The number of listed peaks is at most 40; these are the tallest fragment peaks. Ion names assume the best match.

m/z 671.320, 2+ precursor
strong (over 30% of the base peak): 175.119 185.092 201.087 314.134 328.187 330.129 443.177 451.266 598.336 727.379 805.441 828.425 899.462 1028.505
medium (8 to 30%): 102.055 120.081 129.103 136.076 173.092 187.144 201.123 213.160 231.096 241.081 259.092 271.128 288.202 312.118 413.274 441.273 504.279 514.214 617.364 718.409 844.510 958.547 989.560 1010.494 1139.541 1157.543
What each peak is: y1 (175.119); y2 (288.202); y3 (451.266); y4 (598.336); y5 (727.379); y6 (828.425); y7 (899.462); y8 (1028.505); y9 (1157.543); b2 (185.092); b3 (314.134); b4 (443.177); b5 (514.214); y8-18 (1010.494); y9-18 (1139.541); internal AT (173.092); internal AE (201.087); internal TE (231.096); internal EE-18 (241.081); internal EE (259.092); internal AEE-18 (312.118); internal AEE (330.129); E immonium (102.055); F immonium (120.081); Y immonium (136.076)
Plausible peptides:
1. [Acetyl]-AAEEATEFYLR (high, 99%)
PTMs: acetylation on the N-terminus; Elemental formula: C60H88N14O21; Calculated monoisotopic mass: 1340.6248 Da; Stretches of unproven order: A1-A2

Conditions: This one is from Arabidopsis thaliana. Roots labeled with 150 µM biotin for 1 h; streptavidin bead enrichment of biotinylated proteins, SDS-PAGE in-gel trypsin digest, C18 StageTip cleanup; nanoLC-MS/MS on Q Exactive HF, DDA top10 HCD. Sample conditions: strain: Col-0; material: root; treatment: biotin 150 µM, 1 h; extract: streptavidin pull-down of biotinylated proteins. The protease here was trypsin. Data acquired on Q Exactive HF. The software merged each recognised isotope cluster into one peak at charge 1.